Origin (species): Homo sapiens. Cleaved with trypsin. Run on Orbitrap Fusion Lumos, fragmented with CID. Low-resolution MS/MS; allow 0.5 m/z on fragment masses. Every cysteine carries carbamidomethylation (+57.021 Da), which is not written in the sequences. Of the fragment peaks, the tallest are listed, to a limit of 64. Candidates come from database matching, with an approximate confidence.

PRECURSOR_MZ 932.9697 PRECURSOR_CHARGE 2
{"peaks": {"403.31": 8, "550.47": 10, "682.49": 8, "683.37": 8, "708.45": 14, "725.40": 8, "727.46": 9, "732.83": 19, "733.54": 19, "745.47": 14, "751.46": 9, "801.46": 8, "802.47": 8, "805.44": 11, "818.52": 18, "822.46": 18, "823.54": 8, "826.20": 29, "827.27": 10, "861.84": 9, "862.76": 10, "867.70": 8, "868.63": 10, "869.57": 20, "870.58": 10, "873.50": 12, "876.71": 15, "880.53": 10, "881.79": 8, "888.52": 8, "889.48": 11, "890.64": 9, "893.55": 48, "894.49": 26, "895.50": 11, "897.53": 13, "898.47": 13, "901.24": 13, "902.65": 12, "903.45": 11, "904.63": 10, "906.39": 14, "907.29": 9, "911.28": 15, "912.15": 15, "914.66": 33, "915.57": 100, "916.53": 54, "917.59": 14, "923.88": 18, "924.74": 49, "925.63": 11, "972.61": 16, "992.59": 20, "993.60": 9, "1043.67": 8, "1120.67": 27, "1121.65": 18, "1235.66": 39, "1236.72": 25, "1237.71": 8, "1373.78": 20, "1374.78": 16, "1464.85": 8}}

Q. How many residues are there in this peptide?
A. 17 residues long.

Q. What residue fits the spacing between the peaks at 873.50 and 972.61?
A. Spacing 99.11 -> valine (V), residue mass 99.07.

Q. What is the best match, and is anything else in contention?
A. ITGETKDQVANSAFVER, probability 99%

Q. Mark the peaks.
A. 403.31: y3 +VER | 550.47: y4 +F | 708.45: y6 +SA | 822.46: y7 +N | 893.55: y8 +A | 992.59: y9 +V | 1120.67: y10 +Q | 1235.66: y11 +D | 682.49: y12^2+ +K | 1464.85: y13 +T | 826.20: y15^2+ +GE | 876.71: y16^2+ +T | 745.47: b7 | 873.50: b8 +Q | 972.61: b9 +V | 1043.67: b10 +A | 805.44: y7-NH3 | 727.46: b7-H2O | 823.54: y7 13C | 894.49: y8 13C | 993.60: y9 13C | 1121.65: y10 13C | 1236.72: y11 13C

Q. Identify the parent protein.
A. Heat shock protein HSP 90-alpha (HSP90AA1, P07900), residues 494 to 510.

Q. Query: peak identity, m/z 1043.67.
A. That's b10 at m/z 1043.67, in other words the first 10 residues (ITGETKDQVA), charge 1+.

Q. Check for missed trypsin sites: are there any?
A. Yes: after K6 (1 in all).